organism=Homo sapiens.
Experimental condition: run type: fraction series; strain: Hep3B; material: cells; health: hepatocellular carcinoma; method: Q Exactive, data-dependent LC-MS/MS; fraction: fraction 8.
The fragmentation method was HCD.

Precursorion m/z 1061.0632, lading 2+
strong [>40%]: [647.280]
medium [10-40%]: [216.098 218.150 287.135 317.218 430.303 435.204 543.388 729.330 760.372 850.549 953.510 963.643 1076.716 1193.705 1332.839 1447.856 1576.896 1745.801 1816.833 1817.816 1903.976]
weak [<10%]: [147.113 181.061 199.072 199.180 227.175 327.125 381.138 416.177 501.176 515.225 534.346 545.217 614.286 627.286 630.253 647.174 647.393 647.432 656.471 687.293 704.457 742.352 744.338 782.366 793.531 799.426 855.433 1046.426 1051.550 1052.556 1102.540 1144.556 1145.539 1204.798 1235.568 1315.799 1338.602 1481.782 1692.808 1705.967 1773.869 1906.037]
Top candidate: SQAEEEDQQLLGHLLLVAK (confidence 99%)
Modifications: none | Chemical formula: C92H153N25O32 | Explained intensity: 47% | From protein: Adenosine 5'-monophosphoramidase HINT2 (HINT2, Q9BX68) | Neutral mass: 2120.112 Da
Fragment matches: y1 = 147.113 | b2-NH3 = 199.072 | int. LL-CO = 199.180 | b2 = 216.098 | y2 = 218.150 | int. LL = 227.175 | b3 = 287.135 | y3 = 317.218 | b4 = 416.177 | y4 = 430.303 | y5 = 543.388 | b5 = 545.217 | y6 = 656.471 | y7 = 793.531 | y8 = 850.549 | y17 2+ = 953.510 | y9 = 963.643 | precursor-NH3 2+ = 1052.556 | y10 = 1076.716 | y12-NH3 = 1315.799 | y12 = 1332.839 | y13 = 1447.856 | y14 = 1576.896 | y15 = 1705.967 | b17 = 1903.976 | y17 = 1906.037